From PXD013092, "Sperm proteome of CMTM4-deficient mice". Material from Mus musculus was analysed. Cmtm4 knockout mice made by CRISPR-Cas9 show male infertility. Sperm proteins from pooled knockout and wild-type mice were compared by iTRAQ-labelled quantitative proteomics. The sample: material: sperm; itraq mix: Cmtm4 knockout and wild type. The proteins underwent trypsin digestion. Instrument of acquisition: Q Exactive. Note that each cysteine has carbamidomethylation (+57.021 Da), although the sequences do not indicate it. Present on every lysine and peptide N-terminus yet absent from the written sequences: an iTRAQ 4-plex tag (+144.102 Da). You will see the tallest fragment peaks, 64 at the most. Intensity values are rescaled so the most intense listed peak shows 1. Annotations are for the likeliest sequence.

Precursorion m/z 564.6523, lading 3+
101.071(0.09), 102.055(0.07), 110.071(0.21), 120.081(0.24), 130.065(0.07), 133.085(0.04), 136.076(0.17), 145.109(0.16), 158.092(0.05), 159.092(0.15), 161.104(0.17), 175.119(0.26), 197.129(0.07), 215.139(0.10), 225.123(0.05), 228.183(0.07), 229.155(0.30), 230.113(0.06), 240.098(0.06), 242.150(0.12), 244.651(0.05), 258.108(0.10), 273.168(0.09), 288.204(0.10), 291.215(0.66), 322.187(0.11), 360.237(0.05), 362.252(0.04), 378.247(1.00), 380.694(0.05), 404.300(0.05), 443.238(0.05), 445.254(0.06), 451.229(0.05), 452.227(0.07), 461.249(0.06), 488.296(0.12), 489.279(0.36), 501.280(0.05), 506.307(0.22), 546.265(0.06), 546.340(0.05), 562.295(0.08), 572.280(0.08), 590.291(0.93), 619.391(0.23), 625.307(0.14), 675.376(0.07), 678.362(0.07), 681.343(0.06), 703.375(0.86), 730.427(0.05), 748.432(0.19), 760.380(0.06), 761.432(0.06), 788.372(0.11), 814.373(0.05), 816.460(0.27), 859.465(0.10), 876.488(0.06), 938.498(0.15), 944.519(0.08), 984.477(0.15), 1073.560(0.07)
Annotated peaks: 291.215 y1 +K, 378.247 y2 +S, 506.307 y3 +Q, 619.391 y4 +L, 748.432 y5 +E, 876.488 y6 +Q, 273.168 b1 +Q, 461.249 b3 +ST, 590.291 b4 +E, 703.375 b5 +I, 816.460 b6 +L, 944.519 b7 +Q, 1073.560 b8 +E, 360.237 y2-18, 488.296 y3-18, 489.279 y3-17, 244.651 y3-18^2, 730.427 y5-18, 859.465 y6-17, 443.238 b3-18, 572.280 b4-18, 562.295 a4, 675.376 a5, 230.113 int QE-28, 240.098 int QE-18, 242.150 int LQ, 258.108 int QE, 101.071 Q immonium, 102.055 E immonium, 145.109 cleaved tag
Candidate: QSTEILQELQSK (0.99)
Formula: C67[13C]6H126N18[15N]2O25
Calculated mass: 1690.9345 Da
Mass error: +0.3 ppm
Intensity explained: 65%
Backbone bonds with an ion: 10 of 11
Neutral mass: 1690.935 Da